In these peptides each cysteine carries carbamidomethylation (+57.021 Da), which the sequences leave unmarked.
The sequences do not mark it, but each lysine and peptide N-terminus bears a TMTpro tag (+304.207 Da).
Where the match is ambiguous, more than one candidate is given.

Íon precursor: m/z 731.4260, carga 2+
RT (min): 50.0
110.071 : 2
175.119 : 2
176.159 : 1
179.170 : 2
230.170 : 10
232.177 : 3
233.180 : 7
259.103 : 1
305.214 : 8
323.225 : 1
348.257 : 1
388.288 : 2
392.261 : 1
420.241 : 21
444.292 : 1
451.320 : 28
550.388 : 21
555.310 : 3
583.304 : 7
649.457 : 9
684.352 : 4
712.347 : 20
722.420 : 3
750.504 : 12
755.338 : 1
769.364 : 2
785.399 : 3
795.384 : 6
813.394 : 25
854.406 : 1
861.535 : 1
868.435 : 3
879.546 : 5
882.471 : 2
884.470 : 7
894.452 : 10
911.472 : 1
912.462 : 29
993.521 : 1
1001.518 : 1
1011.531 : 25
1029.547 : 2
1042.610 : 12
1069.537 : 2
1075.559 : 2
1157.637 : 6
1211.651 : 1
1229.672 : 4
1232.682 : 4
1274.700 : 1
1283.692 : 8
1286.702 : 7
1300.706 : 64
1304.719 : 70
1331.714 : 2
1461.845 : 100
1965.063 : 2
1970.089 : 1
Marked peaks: 451.320 y1, 550.388 y2, 649.457 y3, 750.504 y4, 879.546 y5, 1042.610 y6, 420.241 b1, 583.304 b2, 712.347 b3, 813.394 b4, 912.462 b5, 1011.531 b6, 861.535 y5-H2O, 795.384 b4-H2O, 894.452 b5-H2O, 993.521 b6-H2O, 555.310 a2, 684.352 a3, 785.399 a4, 884.470 a5, 722.420 prec-H2O²⁺, 1461.845 prec, 305.214 whole tag
Sequences that fit:
1. DYETVVK (0.99)
Modifications: only the fixed ones
Formula: C54[13C]14H110N10[15N]4O20
Monoisotopic mass: 1460.8372 Da
Share of listed intensity explained: 61%
Backbone bonds with an ion: 6 of 6
Residues the ladder does not order: none

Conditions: The biological material was derived from Rattus norvegicus. Sample details: material: hippocampus; time: aged (70 weeks old at start); tmt mix: ethanol gavage and water gavage rats; fraction: 21. enzyme=trypsin. MS/MS acquired on Q Exactive HF.